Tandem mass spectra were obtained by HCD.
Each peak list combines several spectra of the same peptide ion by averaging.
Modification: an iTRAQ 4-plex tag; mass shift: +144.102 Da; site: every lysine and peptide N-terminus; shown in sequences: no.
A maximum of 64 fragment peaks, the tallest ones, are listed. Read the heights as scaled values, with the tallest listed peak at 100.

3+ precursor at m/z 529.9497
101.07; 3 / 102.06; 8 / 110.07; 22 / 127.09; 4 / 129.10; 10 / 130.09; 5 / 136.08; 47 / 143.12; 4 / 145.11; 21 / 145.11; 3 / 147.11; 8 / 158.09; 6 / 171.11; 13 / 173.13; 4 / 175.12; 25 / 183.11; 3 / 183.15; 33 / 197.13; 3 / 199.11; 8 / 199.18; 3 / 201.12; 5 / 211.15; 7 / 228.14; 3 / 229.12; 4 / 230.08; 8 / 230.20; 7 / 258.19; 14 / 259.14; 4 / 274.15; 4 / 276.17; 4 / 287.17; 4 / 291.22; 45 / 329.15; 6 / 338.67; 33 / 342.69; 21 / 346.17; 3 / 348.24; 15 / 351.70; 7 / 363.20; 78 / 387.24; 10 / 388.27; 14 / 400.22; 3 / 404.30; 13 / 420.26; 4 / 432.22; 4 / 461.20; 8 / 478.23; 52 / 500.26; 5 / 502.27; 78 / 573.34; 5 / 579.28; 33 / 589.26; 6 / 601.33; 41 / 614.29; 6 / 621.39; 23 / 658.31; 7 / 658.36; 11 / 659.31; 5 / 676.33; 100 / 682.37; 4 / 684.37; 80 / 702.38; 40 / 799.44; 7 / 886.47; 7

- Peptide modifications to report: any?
  The answer is no.

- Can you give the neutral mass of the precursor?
  Multiplying (m/z − 1.00728) by 3 gives a neutral mass of 1586.827 Da.

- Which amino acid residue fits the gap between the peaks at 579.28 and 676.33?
  Difference 97.05, in line with proline (P) (residue mass 97.05).

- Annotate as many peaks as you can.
  - y1+, 175.12
- y2+, 276.17
- y3+, 363.20
- y4+, 478.23
- y5+, 579.28
- y6+, 676.33
- y6++, 338.67
- y8+, 886.47
- b1+, 258.19
- b2+, 387.24
- b3+, 502.27
- b4+, 601.33
- b5+, 702.38
- b6+, 799.44
- y1-NH3+, 158.09
- y2-NH3+, 259.14
- y3-NH3+, 346.17
- y4-NH3+, 461.20
- y6-H2O+, 658.31
- y6-NH3+, 659.31
- b5-H2O+, 684.37
- a1+, 230.20
- a4+, 573.34
- TP-CO internal, 171.11
- VT-CO internal, 173.13
- VT-H2O internal, 183.11
- PI-CO internal, 183.15
- TP internal, 199.11
- VT internal, 201.12
- PI internal, 211.15
- imm E, 102.06
- cleaved tag, 145.11

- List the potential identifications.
  * IEDVTPIPTDSTR (confidence 99%)

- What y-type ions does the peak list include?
  y1, y2, y3, y4, y5, y6 and y8.